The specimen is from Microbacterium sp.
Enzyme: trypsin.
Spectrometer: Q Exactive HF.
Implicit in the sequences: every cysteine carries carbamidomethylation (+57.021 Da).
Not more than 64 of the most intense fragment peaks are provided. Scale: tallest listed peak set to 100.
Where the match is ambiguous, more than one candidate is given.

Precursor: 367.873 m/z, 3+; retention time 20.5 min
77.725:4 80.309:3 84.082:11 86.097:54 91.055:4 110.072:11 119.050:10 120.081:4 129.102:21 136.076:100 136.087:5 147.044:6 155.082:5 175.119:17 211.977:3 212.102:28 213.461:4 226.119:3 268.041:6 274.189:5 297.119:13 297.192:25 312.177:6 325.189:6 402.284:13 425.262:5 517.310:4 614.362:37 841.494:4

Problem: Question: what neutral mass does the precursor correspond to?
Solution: 1100.597 Da, obtained as 3 × (m/z − 1.00728).

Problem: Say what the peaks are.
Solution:
ion	m/z
imm. Y	136.08
imm. L/I	86.10
y5	614.36
int(PGG)	212.10
y1	175.12
y3	402.28
imm. K-NH3	84.08
int(PGGI)	325.19
int(PG)	155.08
y2	274.19
y4	517.31
y8	841.49

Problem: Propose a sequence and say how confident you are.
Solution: {"YPGGIPDKVR": "99%"}